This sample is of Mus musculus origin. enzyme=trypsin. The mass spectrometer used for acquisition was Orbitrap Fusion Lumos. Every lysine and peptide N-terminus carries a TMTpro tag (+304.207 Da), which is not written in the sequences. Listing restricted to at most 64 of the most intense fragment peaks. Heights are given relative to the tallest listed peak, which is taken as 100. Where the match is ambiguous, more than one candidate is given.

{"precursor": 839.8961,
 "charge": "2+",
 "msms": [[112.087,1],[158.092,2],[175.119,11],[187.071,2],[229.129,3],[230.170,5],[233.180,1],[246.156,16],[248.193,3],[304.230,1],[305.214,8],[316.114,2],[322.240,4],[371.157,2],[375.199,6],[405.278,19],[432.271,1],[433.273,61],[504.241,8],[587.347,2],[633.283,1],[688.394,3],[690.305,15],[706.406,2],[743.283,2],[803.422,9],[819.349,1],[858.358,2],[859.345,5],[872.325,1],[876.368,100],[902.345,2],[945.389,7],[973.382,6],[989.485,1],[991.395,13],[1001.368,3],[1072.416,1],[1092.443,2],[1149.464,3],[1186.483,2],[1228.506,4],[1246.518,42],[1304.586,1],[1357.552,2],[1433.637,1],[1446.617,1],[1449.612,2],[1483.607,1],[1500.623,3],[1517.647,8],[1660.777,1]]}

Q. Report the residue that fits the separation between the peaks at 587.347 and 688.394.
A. With a residue mass of 101.048, threonine (T) matches the gap of 101.047.

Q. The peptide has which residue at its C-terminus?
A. R (arginine).

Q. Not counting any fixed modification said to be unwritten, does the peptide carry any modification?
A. Yes, the peptide carries deamidation on N5.

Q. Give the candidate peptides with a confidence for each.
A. QPGTN[Deamidated]GEGEEEAR [99%]

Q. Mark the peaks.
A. 876.368 = y(8) | 433.273 = b(1) | 1246.518 = y(12) | 405.278 = a(1) | 246.156 = y(2) | 690.305 = y(6) | 991.395 = y(9) | 175.119 = y(1) | 803.422 = b(5) | 305.214 = tag ion | 504.241 = y(4) | 973.382 = y(9)-H2O | 375.199 = y(3) | 859.345 = y(8)-NH3 | 1228.506 = y(12)-H2O | 1149.464 = y(11) | 688.394 = b(4) | 229.129 = y(2)-NH3 | 587.347 = b(3) | 158.092 = y(1)-NH3 | 858.358 = y(8)-H2O | 1092.443 = y(10) | 371.157 = internal PGTN[Deamidated] | 187.071 = internal GE | 316.114 = internal EGE | 819.349 = y(7) | 633.283 = y(5) | 989.485 = b(7) | 1433.637 = b(11) | 1304.586 = b(10) | 112.087 = imm. R-NH3

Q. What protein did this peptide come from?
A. Rabankyrin-5 (Ankfy1, Q810B6), residues 756 to 768.

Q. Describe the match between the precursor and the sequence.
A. Computed m/z 839.8956, giving +0.6 ppm error.

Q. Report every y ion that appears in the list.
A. y1, y2, y3, y4, y5, y6, y7, y8, y9, y10, y11 and y12.

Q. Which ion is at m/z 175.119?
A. The ion y(1) accounts for m/z 175.119: the last residue (R), charge 1+.